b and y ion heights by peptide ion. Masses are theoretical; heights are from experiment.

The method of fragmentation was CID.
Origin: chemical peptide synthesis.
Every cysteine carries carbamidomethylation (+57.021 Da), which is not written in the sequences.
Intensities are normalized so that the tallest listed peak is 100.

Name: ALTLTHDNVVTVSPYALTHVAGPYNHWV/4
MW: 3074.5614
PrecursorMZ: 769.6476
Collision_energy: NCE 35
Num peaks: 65
286.176 1 b(3)
304.166 1 y(2)
319.187 1 b(6)++
359.669 1 y(5)++
376.701 1 b(7)++
399.260 1 b(4)
408.195 2 y(6)++
433.722 2 b(8)++
436.706 2 y(7)++
441.224 1 y(3)
472.225 1 y(8)++
483.256 17 b(9)++
500.308 1 b(5)
521.759 1 y(9)++
532.790 18 b(10)++
543.272 1 y(14)+++
555.267 1 y(4)
575.623 16 y(15)+++
583.314 13 b(11)++
590.288 1 y(10)++
604.634 7 y(16)+++
632.848 5 b(12)++
637.656 3 y(17)+++
671.339 9 y(18)+++
676.364 20 b(13)++
678.693 1 b(19)+++
697.354 2 y(12)++
711.716 4 b(20)+++
718.331 1 y(5)
724.891 1 b(14)++
732.873 2 y(13)++
737.385 1 y(20)+++
752.394 5 b(7)
754.402 5 b(22)+++
786.753 1 b(23)+++
813.741 1 y(22)+++
814.404 2 y(14)++
815.383 5 y(6)
841.108 1 b(24)+++
841.941 1 b(16)++
866.437 6 b(8)
872.405 8 y(7)
906.447 100 y(16)++
924.808 1 b(26)+++
930.805 6 y(25)+++
943.442 3 y(8)
949.007 2 b(18)++
965.505 31 b(9)
986.835 2 b(27)+++
1002.182 1 y(27)+++
1017.536 2 b(19)++
1042.510 1 y(9)
1064.573 11 b(10)
1067.071 4 b(20)++
1105.573 1 y(20)++
1131.100 1 b(22)++
1165.621 3 b(11)
1179.569 1 y(10)
1179.626 1 b(23)++
1264.690 1 b(12)
1280.617 1 y(11)
1318.179 1 b(25)++
1339.161 1 y(24)++
1351.722 2 b(13)
1464.738 1 y(13)

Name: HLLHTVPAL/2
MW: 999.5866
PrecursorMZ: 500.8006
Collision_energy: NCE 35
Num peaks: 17
203.139 3 y(2)
251.150 3 b(2)
300.192 80 y(3)
319.187 1 y(6)++
364.234 1 b(3)
399.735 12 b(7)++
432.271 1 y(8)++
435.253 37 b(8)++
500.308 1 y(5)
501.293 1 b(4)
602.341 3 b(5)
637.367 1 y(6)
701.409 100 b(6)
750.451 3 y(7)
798.462 1 b(7)
863.535 1 y(8)
869.499 2 b(8)

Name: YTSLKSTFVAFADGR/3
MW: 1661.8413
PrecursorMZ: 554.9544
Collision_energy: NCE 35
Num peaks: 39
174.087 1 y(3)++
175.119 1 y(1)
209.606 1 y(4)++
232.140 15 y(2)
265.118 5 b(2)
283.140 19 y(5)++
297.168 1 b(5)++
318.659 27 y(6)++
347.167 34 y(3)
352.150 2 b(3)
368.193 10 y(7)++
391.208 1 b(7)++
418.204 71 y(4)
441.727 10 y(8)++
464.742 7 b(8)++
465.234 4 b(4)
514.277 33 b(9)++
535.767 42 y(10)++
549.795 2 b(10)++
565.273 100 y(5)
593.329 16 b(5)
599.814 3 y(11)++
623.329 43 b(11)++
636.310 68 y(6)
656.356 1 y(12)++
658.848 27 b(12)++
680.361 2 b(6)
699.872 29 y(13)++
716.361 11 b(13)++
735.378 10 y(7)
744.872 2 b(14)++
750.396 3 y(14)++
781.409 5 b(7)
882.447 4 y(8)
928.477 15 b(8)
983.495 1 y(9)
1027.546 19 b(9)
1070.526 1 y(10)
1098.583 12 b(10)

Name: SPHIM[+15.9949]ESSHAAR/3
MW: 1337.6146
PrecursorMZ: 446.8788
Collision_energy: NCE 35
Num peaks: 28
175.119 8 y(1)
185.092 18 b(2)
218.121 1 b(4)++
227.630 22 y(4)++
246.156 10 y(2)
271.146 5 y(5)++
314.662 42 y(6)++
317.193 32 y(3)
322.151 6 b(3)
356.160 3 b(6)++
399.676 10 b(7)++
435.235 86 b(4)
452.701 18 y(8)++
454.252 21 y(4)
509.243 78 y(9)++
511.722 15 b(9)++
541.284 21 y(5)
547.240 8 b(10)++
577.772 100 y(10)++
582.270 5 b(5)
582.759 8 b(11)++
626.299 2 y(11)++
628.316 7 y(6)
711.313 8 b(6)
757.359 1 y(7)
798.345 1 b(7)
885.377 2 b(8)
904.394 1 y(8)

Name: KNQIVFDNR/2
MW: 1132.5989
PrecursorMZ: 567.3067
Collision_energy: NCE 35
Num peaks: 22
175.119 2 y(1)
243.145 9 b(2)
276.132 1 y(4)++
289.162 100 y(2)
292.182 1 b(5)++
371.204 3 b(3)
382.208 1 y(6)++
404.189 7 y(3)
423.229 1 b(7)++
446.238 1 y(7)++
480.251 1 b(8)++
484.288 6 b(4)
503.259 5 y(8)++
551.257 35 y(4)
583.356 7 b(5)
650.326 50 y(5)
730.425 4 b(6)
763.410 32 y(6)
845.452 97 b(7)
891.468 24 y(7)
959.495 1 b(8)
1005.511 65 y(8)

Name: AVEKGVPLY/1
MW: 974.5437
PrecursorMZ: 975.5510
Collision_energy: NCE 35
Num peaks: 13
295.165 1 y(2)
300.155 1 b(3)
392.218 4 y(3)
428.250 5 b(4)
485.272 7 b(5)
491.286 1 y(4)
548.308 1 y(5)
584.340 100 b(6)
676.403 9 y(6)
681.393 3 b(7)
794.477 20 b(8)
805.445 5 y(7)
904.514 1 y(8)

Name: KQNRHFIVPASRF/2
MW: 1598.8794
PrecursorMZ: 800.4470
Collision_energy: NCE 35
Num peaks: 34
257.161 2 b(2)
322.187 3 y(2)
338.692 1 y(6)++
371.204 2 b(3)
395.235 11 y(7)++
406.220 1 b(6)++
409.219 3 y(3)
462.762 1 b(7)++
480.257 2 y(4)
512.296 9 b(8)++
527.305 33 b(4)
537.298 2 y(9)++
577.309 52 y(5)
596.341 6 b(10)++
615.349 10 y(10)++
639.857 6 b(11)++
664.364 13 b(5)
672.370 9 y(11)++
676.378 24 y(6)
717.907 63 b(12)++
736.399 13 y(12)++
789.462 19 y(7)
811.432 7 b(6)
924.516 25 b(7)
936.530 35 y(8)
1023.585 100 b(8)
1073.589 97 y(9)
1120.637 1 b(9)
1191.675 6 b(10)
1229.690 1 y(10)
1278.707 4 b(11)
1343.733 1 y(11)
1434.808 1 b(12)
1471.792 1 y(12)

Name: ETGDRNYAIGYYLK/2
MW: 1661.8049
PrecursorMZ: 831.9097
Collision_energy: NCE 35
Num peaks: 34
260.197 10 y(2)
288.119 1 b(3)
403.146 1 b(4)
414.237 3 y(7)++
418.680 1 b(7)++
423.260 23 y(3)
454.199 1 b(8)++
539.252 10 b(10)++
559.247 10 b(5)
586.324 13 y(4)
620.783 9 b(11)++
630.840 62 y(10)++
643.345 53 y(5)
673.290 8 b(6)
688.354 7 y(11)++
702.315 14 b(12)++
716.865 9 y(12)++
756.429 24 y(6)
758.857 15 b(13)++
767.388 100 y(13)++
827.466 1 y(7)
836.353 2 b(7)
907.390 16 b(8)
990.529 6 y(8)
1020.474 47 b(9)
1077.496 21 b(10)
1104.572 8 y(9)
1240.559 38 b(11)
1260.674 3 y(10)
1375.700 5 y(11)
1403.623 35 b(12)
1432.722 1 y(12)
1516.707 25 b(13)
1533.770 2 y(13)

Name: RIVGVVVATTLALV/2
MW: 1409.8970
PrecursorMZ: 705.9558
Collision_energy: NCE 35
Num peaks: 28
231.170 3 y(2)
270.192 1 b(2)
302.207 2 y(3)
362.247 1 b(7)++
369.261 2 b(3)
415.292 1 y(4)
426.282 4 b(4)
448.290 1 b(9)++
516.339 3 y(5)
525.351 4 b(5)
555.356 7 b(11)++
590.874 79 b(12)++
617.387 3 y(6)
624.419 7 b(6)
647.416 100 b(13)++
688.424 20 y(7)
723.488 6 b(7)
787.492 3 y(8)
794.525 4 b(8)
886.561 2 y(9)
895.572 4 b(9)
985.629 6 y(10)
996.620 2 b(10)
1042.651 1 y(11)
1109.704 3 b(11)
1141.719 1 y(12)
1180.741 10 b(12)
1293.825 1 b(13)

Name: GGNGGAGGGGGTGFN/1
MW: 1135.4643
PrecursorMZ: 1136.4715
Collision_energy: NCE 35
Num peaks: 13
495.220 8 y(5)
552.241 12 y(6)
609.263 21 y(7)
642.259 7 b(10)
666.284 18 y(8)
723.306 87 y(9)
794.343 20 y(10)
800.328 14 b(12)
851.364 35 y(11)
857.350 13 b(13)
908.386 70 y(12)
1004.418 100 b(14)
1022.429 52 y(13)